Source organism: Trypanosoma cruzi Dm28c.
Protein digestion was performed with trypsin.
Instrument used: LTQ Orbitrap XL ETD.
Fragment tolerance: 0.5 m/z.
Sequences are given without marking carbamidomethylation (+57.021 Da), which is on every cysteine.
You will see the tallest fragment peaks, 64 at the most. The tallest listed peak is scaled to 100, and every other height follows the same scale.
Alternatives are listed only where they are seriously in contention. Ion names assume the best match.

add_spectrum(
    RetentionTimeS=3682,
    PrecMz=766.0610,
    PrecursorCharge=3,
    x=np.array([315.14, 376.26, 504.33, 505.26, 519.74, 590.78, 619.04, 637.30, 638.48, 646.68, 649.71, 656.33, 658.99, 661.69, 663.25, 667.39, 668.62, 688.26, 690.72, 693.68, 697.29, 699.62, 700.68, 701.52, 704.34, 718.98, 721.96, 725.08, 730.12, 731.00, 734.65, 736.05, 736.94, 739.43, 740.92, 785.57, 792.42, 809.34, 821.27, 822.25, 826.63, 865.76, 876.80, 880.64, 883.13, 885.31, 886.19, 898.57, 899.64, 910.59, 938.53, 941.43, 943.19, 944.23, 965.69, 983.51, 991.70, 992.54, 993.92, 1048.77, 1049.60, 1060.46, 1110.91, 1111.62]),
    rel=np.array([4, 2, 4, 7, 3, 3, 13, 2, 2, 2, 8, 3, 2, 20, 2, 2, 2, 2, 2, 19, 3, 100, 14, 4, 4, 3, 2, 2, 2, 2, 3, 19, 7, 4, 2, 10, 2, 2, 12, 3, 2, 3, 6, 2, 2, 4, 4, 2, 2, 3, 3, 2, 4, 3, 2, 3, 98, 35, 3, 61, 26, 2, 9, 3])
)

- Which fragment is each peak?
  {"376.26": "y(4)", "739.43": "y(7)", "938.53": "y(9)", "619.04": "y(13)²⁺", "736.05": "y(15)²⁺", "785.57": "y(16)²⁺", "821.27": "y(17)²⁺", "943.19": "y(19)²⁺", "991.70": "y(20)²⁺", "661.69": "y(20)³⁺", "1048.77": "y(21)²⁺", "699.62": "y(21)³⁺", "315.14": "b(3)", "656.33": "b(6)", "1060.46": "b(10)", "693.68": "y(21)-H2O³⁺ or y(21)-NH3³⁺"}

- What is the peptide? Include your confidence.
  SINPDEAVAYGAAVQAHILSGGR
P(correct): 99%
Other candidates: none

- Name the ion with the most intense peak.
  m/z 699.62 is labelled y(21)³⁺, which refers to the last 21 residues (NPDEAVAYGAAVQAHILSGGR), charge 3+.

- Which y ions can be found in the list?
  y4, y7, y9, y13, y15, y16, y17, y19, y20 and y21.

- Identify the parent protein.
  Glucose-regulated protein 78 (TCDM_01248, V5BZ53), residues 197 to 219.

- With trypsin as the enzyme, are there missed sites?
  No, none.